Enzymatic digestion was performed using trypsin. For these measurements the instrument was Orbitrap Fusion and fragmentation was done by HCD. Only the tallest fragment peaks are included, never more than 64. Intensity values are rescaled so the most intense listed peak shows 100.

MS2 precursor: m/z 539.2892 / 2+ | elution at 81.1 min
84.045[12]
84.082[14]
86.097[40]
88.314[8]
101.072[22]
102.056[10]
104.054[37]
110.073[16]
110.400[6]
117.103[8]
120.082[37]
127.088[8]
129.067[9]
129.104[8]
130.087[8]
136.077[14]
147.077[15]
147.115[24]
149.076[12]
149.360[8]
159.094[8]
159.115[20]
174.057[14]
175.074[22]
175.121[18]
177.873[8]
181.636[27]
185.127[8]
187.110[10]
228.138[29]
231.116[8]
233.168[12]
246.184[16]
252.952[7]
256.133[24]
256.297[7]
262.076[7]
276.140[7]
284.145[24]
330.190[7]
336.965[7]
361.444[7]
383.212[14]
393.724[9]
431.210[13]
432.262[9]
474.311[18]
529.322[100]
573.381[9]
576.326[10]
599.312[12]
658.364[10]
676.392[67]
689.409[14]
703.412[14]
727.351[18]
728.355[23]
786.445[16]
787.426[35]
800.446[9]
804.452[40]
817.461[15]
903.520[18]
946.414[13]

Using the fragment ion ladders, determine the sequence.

The precursor at m/z 539.2892 with charge 2+ has a neutral mass of 1076.564 Da.

We read the y series from the C-terminus, starting from water plus a proton (19.018):
y1 147.115: +128.097 = K
y2 246.184: +99.069 = V
y3 432.262: +186.078 = W
y4 529.322: +97.060 = P
y5 676.392: +147.070 = F
y6 804.452: +128.060 = Q
y7 903.520: +99.068 = V
From the last y ion up to MH+: 174.05 = possibly A + C, or S + S

Combined: <gap 174.05>VQFPWVK. These steps give only the mass of each gap.

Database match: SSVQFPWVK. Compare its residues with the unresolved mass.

Gap 174.05 -> SS (174.064)
The whole peptide comes to 1076.565 Da, against 1076.564 measured.

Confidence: almost certain
Assigned peaks: y1 at 147.115, y2 at 246.184, y3 at 432.262, y4 at 529.322, y5 at 676.392, y6 at 804.452, y7 at 903.520, b2 at 175.074, y1-H2O at 129.104, y1-NH3 at 130.087, y5-NH3++ at 330.190, y6-NH3 at 787.426, b3-H2O at 256.133, a2 at 147.077, internal-PWV at 383.212, internal-FPW at 431.210, imm(Q-NH3) at 84.045, imm(K-NH3) at 84.082, imm(Q) at 101.072, imm(F) at 120.082, imm(W) at 159.094